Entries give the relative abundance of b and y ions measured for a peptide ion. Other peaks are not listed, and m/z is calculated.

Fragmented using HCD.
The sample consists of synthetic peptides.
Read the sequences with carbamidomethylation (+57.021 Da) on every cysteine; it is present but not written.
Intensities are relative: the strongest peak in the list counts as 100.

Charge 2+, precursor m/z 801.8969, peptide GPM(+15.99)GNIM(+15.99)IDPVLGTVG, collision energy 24
175.108 26 y2
276.155 5 y3
302.117 4 b3
333.177 13 y4
446.261 22 y5
473.181 5 b5
586.265 21 b6
642.382 19 y7
733.301 5 b7
757.409 9 y8
846.385 32 b8
961.412 47 b9
1157.533 100 b11
1270.617 33 b12
1327.638 10 b13
1428.686 10 b14

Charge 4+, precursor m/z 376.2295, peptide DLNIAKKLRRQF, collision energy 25
166.086 8 y1
229.118 4 b2
325.879 1 y7+++
343.161 1 b3
349.558 5 y8+++
360.219 4 y5++
387.252 16 y9+++
424.267 8 y6++
425.267 100 y10+++
462.961 32 y11+++
488.314 9 y7++
523.833 65 y8++
580.375 15 y9++
637.396 9 y10++

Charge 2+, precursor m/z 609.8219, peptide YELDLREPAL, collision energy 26
132.102 7 y1
203.139 2 y2
293.113 100 b2
300.192 14 y3
406.197 8 b3
429.234 2 y4
460.230 3 b7++
463.769 7 y8++
508.756 5 b8++
521.224 8 b4
528.290 1 y9++
544.275 11 b9++
585.336 16 y5
634.308 1 b5
698.420 34 y6
790.409 6 b6
813.446 47 y7
919.452 17 b7
926.531 99 y8
1055.573 14 y9
1087.542 10 b9

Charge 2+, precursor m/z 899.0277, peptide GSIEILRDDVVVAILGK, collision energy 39
145.061 2 b2
147.113 35 y1
204.134 100 y2
258.145 5 b3
317.218 53 y3
387.187 12 b4
430.302 10 y4
500.271 19 b5
501.340 8 y5
549.793 15 b10++
599.327 9 b11++
600.408 3 y6
684.380 3 b13++
769.457 11 b7
797.464 3 b15++
884.484 7 b8
999.511 88 b9
1098.579 91 b10
1197.647 99 b11
1296.716 31 b12
1367.753 69 b13
1480.837 17 b14
1593.921 4 b15